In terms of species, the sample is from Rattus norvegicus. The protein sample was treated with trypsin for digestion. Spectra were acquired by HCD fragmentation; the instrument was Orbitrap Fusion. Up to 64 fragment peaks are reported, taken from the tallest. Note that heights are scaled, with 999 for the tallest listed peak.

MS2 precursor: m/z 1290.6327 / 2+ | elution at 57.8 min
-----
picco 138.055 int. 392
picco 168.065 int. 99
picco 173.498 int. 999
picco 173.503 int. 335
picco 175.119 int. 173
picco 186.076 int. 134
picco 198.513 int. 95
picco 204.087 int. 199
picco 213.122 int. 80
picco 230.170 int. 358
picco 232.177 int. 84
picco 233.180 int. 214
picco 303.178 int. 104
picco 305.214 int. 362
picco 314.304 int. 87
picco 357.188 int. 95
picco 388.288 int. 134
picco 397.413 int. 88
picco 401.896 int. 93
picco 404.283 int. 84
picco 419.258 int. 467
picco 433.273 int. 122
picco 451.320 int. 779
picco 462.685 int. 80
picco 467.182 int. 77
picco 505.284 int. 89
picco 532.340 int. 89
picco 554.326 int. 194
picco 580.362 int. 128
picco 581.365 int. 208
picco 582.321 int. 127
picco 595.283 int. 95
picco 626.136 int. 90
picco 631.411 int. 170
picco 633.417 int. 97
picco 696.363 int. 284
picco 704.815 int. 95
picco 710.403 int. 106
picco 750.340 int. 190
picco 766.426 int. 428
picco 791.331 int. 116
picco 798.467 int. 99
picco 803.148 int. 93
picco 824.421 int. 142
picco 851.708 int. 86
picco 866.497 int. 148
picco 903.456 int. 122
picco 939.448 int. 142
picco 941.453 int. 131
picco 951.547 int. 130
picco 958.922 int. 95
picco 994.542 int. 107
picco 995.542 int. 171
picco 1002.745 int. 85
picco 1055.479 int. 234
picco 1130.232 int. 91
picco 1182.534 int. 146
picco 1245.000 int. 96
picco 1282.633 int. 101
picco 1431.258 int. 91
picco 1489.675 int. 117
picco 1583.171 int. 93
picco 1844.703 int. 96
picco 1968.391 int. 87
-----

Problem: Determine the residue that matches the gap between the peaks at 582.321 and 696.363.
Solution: For a gap of 114.042, the match is asparagine (N), with residue mass 114.043.

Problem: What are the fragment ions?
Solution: y1 451.320, y2 580.362, y4 766.426, y6 994.542, b1 419.258, b2 582.321, b3 696.363, b4 824.421, b5 939.448, b7 1182.534, a2 554.326, intact tag 305.214

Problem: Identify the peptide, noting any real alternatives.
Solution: (+304.21)-NYNQDDQFSAVEVGEEK(+304.21) 0.99

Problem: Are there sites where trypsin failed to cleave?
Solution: Zero missed sites.

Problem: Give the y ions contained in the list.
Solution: y1, y2, y4 and y6.